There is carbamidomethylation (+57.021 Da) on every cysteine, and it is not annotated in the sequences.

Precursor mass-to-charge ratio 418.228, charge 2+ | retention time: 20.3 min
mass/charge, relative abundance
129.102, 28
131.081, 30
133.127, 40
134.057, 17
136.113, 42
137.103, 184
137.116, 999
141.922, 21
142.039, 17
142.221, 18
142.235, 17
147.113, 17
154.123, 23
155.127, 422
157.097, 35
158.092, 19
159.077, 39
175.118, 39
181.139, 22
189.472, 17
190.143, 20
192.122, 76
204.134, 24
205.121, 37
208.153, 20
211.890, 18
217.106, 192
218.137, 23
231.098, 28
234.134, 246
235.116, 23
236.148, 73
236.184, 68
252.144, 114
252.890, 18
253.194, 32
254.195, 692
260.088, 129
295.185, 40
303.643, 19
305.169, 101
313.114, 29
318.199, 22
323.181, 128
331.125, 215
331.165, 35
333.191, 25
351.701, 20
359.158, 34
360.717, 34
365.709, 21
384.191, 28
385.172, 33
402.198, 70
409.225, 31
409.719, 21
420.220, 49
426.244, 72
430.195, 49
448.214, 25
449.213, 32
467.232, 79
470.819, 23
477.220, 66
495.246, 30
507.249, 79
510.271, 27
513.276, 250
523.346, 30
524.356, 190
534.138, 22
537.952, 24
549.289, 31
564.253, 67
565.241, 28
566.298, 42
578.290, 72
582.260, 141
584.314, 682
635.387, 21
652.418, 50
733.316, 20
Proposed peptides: {"DK(+8.01)ASGDVK(+8.01)": 0.99}
Modifications: a heavy SILAC label on K2 and a heavy SILAC label on K8 | Formula: C21[13C]12H58N6[15N]4O14 | Share of listed intensity explained: 68% | Backbone bonds with an ion: 7 of 7 | Protein's organism: Homo sapiens | Precursor neutral mass: 834.441 Da
Annotation:
131.081 internal AS-CO
137.116 y1-H2O
155.127 y1
159.077 internal AS
208.153 internal K(+8.01)A
234.134 b2-H2O
235.116 b2-NH3
236.184 y2-H2O
252.144 b2
254.195 y2
260.088 internal SGD
295.185 a3
305.169 b3-H2O
323.181 b3
331.125 internal ASGD
359.158 internal SGDV
360.717 y7 2+
409.225 prec-H2O 2+
409.719 prec-NH3 2+
426.244 y4
467.232 b5
513.276 y5
564.253 b6-H2O
566.298 y6-H2O
582.260 b6
584.314 y6

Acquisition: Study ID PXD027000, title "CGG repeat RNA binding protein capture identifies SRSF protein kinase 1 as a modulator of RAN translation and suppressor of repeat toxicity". Organism(s): Homo sapiens. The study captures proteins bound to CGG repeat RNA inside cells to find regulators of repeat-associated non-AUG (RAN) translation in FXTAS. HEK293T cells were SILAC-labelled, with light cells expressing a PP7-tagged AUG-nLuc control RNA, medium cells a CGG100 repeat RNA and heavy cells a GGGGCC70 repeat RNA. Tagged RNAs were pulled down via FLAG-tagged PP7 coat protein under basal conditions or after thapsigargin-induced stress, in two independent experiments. Triplex SILAC HEK293T, PP7-tagged RNA baits captured with PCP-3xFLAG on M2 FLAG beads; on-bead DTT reduction and trypsin digestion; 50 cm PepMap C18 nano-LC, 180 min gradient; Orbitrap Fusion. Sample details: strain: HEK293T; material: cells; extract: FLAG pull-down of PP7-tagged RNA. Proteolysis: trypsin. Precursors were fragmented using HCD; instrument: Orbitrap Fusion.